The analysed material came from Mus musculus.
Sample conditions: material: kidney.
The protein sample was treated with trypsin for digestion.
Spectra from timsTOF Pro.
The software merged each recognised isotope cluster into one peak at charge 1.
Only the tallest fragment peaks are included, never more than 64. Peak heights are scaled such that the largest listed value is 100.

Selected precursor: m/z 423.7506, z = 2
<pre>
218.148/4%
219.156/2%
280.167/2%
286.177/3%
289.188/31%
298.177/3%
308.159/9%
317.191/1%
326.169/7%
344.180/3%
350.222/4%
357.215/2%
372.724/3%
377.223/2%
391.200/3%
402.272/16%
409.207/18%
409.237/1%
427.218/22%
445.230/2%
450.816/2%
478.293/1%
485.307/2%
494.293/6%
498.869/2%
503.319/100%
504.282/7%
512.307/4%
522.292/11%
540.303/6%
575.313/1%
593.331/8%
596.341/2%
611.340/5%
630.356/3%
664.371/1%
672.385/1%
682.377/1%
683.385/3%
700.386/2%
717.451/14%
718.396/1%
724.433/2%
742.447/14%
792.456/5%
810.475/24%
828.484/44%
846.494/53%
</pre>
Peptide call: EK[hydroxyisobutyryl]TIAAK (fairly confident)
PTMs: hydroxyisobutyrylation on K2
Molecular formula: C37H67N9O13
Calculated monoisotopic mass: 845.4858 Da
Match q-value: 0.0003
Measured neutral mass: 845.487 Da
Order not shown by the fragments: none
Fragment assignments: y2 218.148 | y3 289.188 | y4 402.272 | y5 503.319 | y6 717.451 | b2 344.180 | b3 445.230 | b6 700.386 | y5-H2O 485.307 | y6-H2O^2 350.222 | b2-H2O 326.169 | b3-H2O 427.218 | b4-H2O 540.303 | b5-H2O 611.340 | b6-H2O 682.377 | prec 846.494 | internal TIA 286.177 | internal TIAA 357.215